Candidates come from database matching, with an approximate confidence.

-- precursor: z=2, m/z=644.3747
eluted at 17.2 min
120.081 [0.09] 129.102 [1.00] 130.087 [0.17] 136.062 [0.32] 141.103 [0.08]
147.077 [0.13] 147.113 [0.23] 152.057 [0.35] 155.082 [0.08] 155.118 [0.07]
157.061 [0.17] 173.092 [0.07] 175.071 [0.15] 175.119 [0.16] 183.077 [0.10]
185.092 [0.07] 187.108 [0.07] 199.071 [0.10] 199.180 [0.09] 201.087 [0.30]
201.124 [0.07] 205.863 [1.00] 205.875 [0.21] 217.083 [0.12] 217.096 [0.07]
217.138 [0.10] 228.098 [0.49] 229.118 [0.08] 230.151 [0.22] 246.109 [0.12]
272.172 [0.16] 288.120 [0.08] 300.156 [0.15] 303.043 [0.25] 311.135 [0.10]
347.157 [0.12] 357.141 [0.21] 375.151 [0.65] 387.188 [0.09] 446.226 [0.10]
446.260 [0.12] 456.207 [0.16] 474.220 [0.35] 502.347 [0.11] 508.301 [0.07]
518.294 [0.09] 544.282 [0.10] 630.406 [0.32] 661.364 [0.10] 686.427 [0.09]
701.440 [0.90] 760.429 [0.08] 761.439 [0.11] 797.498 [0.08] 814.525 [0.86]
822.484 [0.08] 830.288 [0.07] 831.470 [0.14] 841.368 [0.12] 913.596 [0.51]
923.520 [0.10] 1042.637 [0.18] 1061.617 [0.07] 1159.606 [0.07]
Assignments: 147.113 (y1), 502.347 (y4), 630.406 (y5), 701.440 (y6), 814.525 (y7), 913.596 (y8), 1042.637 (y9), 175.071 (b2), 246.109 (b3), 375.151 (b4), 474.220 (b5), 129.102 (y1-H2O), 130.087 (y1-NH3), 797.498 (y7-NH3), 157.061 (b2-H2O), 228.098 (b3-H2O), 357.141 (b4-H2O), 456.207 (b5-H2O), 147.077 (a2), 347.157 (a4), 446.226 (a5), 173.092 (int. AE-CO), 183.077 (int. AE-H2O), 201.087 (int. AE), 201.124 (int. EV-CO), 229.118 (int. EV), 288.120 (int. SAE), 300.156 (int. AEV), 387.188 (int. SAEV)
Top candidate: SSAEVIAQARKK (99%)
Modified residues: none | Theoretical neutral mass: 1286.7306 Da | Error: +3.3 ppm | From protein: Dihydropyrimidinase-related protein 2 (DPYSL2, Q16555) | Location: 259-270 | Species: Homo sapiens | Measured neutral mass: 1286.735 Da | Stretches of unproven order: A9-K11

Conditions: Taxonomy: Homo sapiens. Conditioned medium collected 24 h after 10 µM forskolin stimulation; 10 kDa filtrate peptides desalted by C18 and SCX STAGE tips; nano-LC on Poroshell C18 (95 min gradient), Orbitrap HF-X, data-dependent top-15 HCD. Sample details: material: organoid conditioned medium; treatment: forskolin; dose: 10 µM; time: 24 h secretion after 5 days differentiation; extract: 10 kDa filtrate, endogenous peptides. Proteolytic enzyme: trypsin. Fragmentation technique: HCD.